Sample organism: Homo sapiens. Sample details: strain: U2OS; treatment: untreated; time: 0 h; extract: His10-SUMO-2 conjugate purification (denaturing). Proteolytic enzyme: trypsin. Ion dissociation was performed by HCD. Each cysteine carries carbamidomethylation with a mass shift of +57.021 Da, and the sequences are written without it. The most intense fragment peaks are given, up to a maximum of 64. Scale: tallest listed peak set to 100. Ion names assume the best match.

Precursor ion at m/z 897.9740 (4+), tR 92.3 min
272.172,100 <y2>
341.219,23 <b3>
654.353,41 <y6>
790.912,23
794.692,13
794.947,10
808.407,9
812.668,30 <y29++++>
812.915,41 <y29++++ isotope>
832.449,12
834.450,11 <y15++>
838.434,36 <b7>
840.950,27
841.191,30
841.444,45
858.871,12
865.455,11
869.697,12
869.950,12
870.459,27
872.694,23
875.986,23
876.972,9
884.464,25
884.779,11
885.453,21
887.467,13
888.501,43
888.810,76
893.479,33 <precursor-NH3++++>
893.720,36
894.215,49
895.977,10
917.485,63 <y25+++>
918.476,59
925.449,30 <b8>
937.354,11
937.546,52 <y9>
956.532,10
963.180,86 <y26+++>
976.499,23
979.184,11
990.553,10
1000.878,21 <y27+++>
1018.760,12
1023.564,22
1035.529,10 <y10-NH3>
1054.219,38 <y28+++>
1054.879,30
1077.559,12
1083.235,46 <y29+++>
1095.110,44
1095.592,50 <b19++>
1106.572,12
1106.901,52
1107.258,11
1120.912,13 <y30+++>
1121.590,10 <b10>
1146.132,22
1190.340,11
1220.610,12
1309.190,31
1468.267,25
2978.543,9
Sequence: LNLSCIHSPVVNELMRGIRSQMDGLIPGVEPR as its M+1 isotope - 0.90
Modifications: only the fixed ones | Formula: C153H259N47O46S3 | Calculated mass: 3586.8534 Da | Matched intensity: 42% | Protein's organism: Homo sapiens | Order not shown by the fragments: L1-N2, P9-V10, V11-G17, I18-R19, S20-D23, G24-I26, P27-E30, P31-R32